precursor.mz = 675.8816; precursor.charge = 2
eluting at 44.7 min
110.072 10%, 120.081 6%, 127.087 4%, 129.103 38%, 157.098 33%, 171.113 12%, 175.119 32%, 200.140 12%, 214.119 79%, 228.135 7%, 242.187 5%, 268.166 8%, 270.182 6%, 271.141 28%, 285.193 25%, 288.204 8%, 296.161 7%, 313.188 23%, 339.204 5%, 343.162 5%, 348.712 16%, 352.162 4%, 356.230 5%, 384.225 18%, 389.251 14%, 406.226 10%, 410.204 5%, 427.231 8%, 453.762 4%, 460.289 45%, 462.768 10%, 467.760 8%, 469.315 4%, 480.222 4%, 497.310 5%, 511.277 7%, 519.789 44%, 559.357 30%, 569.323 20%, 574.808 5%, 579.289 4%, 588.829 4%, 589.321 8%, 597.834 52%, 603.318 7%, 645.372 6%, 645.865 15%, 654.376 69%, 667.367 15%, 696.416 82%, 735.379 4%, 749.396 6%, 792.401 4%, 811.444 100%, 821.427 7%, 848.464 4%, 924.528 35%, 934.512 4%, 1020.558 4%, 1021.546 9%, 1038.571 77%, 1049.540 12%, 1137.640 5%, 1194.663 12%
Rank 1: (+43.01)-LGVNIDHVATLR
ID confidence: 0.85
Other possibilities: another sequence or form 0.15
Elemental formula: C58H99N19O18
Share of listed intensity explained: 82%
Backbone bonds with an ion: 11 of 11
Source protein: Pyridoxine 5'-phosphate synthase (pdxJ, A0A0S4KTP9)
Neutral mass: 1349.749 Da
Stretches of unproven order: none
Matched peaks:
811.444  y7
696.416  y6
214.119  b2
1038.571  y9
597.834  y11 2+
460.289  y4
519.789  y9 2+
129.103  a1
924.528  y8
157.098  b1
175.119  y1
559.357  y5
271.141  internal-GVN
285.193  a3
313.188  b3
569.323  y10 2+
384.225  internal-GVNI
348.712  y6 2+
667.367  parent-NH3 2+
389.251  y3
171.113  internal-VA
200.140  internal-NI-CO
1194.663  y11
406.226  y7 2+
462.768  y8 2+
110.072  imm. H
1021.546  y9-NH3
427.231  b4
288.204  y2
589.321  y11-NH3 2+
228.135  internal-NI
511.277  y9-NH3 2+
1137.640  y10
410.204  b4-NH3
343.162  internal-NID
453.762  y8-H2O 2+
792.401  b7
588.829  b11 2+
1020.558  y9-H2O
352.162  internal-DHV
480.222  internal-NIDH

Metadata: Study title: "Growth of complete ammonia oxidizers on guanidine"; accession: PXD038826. The biological source of the sample is Candidatus Nitrospira inopinata. Proteomics of the comammox bacterium Nitrospira inopinata grown on guanidine or ammonium as sole substrate. The design compares protein expression between the two substrate treatments, with replicate cultures. For digestion, trypsin was used. Instrument: Q Exactive HF; fragmentation: HCD.